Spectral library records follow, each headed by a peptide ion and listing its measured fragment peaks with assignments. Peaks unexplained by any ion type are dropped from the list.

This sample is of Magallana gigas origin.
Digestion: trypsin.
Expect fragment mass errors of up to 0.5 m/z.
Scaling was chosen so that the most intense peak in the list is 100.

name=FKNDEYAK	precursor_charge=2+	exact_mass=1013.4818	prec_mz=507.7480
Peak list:
276.21(20) (b2)
381.30(12) (y3)
382.27(3) (y3 M+1)
390.23(8) (b3)
434.38(24) (y7 2+)
498.92(99) (precursor-H2O 2+)
625.26(11) (y5)
626.23(4) (y5 M+1)
634.26(8) (b5)
722.34(5) (y6-NH3)
739.34(100) (y6)
740.33(39) (y6 M+1)
797.33(4) (b6)
868.33(13) (b7)
869.32(9) (b7 M+1)
Chance of being right: 95%

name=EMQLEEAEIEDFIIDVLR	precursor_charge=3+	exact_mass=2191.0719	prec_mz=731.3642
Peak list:
288.29(10) (y2)
387.26(18) (y3)
502.28(59) (y4 or b4)
537.46(9) (b9 2+)
615.40(84) (y5)
616.47(35) (y5 M+1)
631.33(10) (b5)
681.63(12) (y11 2+)
717.06(27) (y12 2+)
781.24(33) (y13 2+)
789.50(76) (b13 2+)
831.39(10) (b7)
836.94(17) (b14-H2O 2+ or y14-H2O 2+)
846.02(100) (b14 2+ or y14 2+)
875.55(14) (y7)
953.14(52) (b16 2+)
960.45(24) (b8)
990.57(17) (y8)
1000.65(12) (b17-H2O 2+)
1009.59(50) (b17 2+)
1073.46(15) (b9)
1317.50(21) (b11)
1318.56(9) (b11 M+1)
1464.61(14) (b12)
1465.62(14) (b12 M+1)
Chance of being right: 99%